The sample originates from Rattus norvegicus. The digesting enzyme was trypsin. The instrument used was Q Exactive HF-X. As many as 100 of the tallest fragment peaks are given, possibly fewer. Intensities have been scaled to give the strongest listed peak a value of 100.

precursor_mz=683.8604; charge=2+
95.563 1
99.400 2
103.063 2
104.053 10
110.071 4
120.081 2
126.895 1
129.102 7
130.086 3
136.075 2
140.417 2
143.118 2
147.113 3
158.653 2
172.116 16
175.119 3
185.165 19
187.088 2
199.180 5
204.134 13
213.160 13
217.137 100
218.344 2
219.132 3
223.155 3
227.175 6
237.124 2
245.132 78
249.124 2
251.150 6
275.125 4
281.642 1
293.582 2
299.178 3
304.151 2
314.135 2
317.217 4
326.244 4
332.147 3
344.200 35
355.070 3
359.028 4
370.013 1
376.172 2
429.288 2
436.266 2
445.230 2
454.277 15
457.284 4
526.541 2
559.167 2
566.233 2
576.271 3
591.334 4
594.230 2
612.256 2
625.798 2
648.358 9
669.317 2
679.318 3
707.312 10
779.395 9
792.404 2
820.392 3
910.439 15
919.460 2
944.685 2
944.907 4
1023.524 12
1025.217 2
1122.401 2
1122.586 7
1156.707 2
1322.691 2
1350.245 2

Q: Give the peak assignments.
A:
147.11: y1 +K
204.13: y2 +G
317.22: y3 +L
454.28: y4 +H
591.33: y5 +H
648.36: y6 +G
779.40: y7 +M
910.44: y8 +M
1023.52: y9 +I
1122.59: y10 +V
245.13: b2 +MI
344.20: b3 +V
457.28: b4 +I
129.10: y1-H2O
130.09: y1-NH3
436.27: y4-H2O
217.14: a2
429.29: a4
185.17: internal IV-CO
213.16: internal IV
223.16: internal HL-CO
251.15: internal HL
275.13: internal HH
326.24: internal IVI
332.15: internal GHH
376.17: internal IMM
445.23: internal GHHL
104.05: immonium M
110.07: immonium H

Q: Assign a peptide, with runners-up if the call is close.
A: MIVIMMGHHLGK (0.99)

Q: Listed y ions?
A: y1, y2, y3, y4, y5, y6, y7, y8, y9 and y10.

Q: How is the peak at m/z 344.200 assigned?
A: Assignment for m/z 344.200: b3, i.e. the first 3 residues (MIV), charge 1+.

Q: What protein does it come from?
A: Globin a1 (Hbb-b1, Q62669), residues 110 to 121; number of other genes with the same peptide: 3.

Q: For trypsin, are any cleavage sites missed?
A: The peptide contains none.